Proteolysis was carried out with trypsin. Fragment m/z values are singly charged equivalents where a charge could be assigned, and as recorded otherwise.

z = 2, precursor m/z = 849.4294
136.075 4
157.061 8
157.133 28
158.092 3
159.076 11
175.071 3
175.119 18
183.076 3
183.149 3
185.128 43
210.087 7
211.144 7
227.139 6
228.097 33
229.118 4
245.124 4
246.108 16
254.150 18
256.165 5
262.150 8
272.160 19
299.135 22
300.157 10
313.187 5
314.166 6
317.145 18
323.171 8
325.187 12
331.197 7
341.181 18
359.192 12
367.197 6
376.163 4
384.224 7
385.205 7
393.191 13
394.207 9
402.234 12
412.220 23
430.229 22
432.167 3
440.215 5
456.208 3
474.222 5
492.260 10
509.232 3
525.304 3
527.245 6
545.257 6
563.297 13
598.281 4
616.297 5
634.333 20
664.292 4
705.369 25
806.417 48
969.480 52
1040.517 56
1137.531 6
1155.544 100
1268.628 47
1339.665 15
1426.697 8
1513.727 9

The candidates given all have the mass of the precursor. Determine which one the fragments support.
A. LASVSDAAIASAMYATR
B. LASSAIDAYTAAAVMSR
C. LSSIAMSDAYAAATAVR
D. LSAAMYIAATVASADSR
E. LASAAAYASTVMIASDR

Option B. b and y ions matched in the spectrum: 7 for A, 19 for B, 1 for C, 4 for D and 6 for E.

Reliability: 99%
Fragment assignments: y11 (1155.544), y10 (1040.517), y9 (969.480), y8 (806.417), y12 (1268.628), b2 (185.128), int(ASS-H2O) (228.097), a2 (157.133), y7 (705.369), b5-H2O (412.220), b5 (430.229), y6 (634.333), b3 (272.160), b4-H2O (341.181), y1 (175.119), int(ASSA) (317.145), b3-H2O (254.150), int(ASS) (246.108), y13 (1339.665), y3 (393.191), y5 (563.297), a5 (402.234), b4 (359.192), int(AS) (159.076), y4 (492.260), int(AID) (300.157), y15 (1513.727), y2 (262.150), int(SS-H2O) (157.061), y14 (1426.697), a4 (331.197), y11-H2O (1137.531), int(AAAV) (313.187), y3-NH3 (376.163), y2-NH3 (245.124), int(ID) (229.118), imm(Y) (136.075), int(SS) (175.071), y1-NH3 (158.092), b6-H2O (525.304)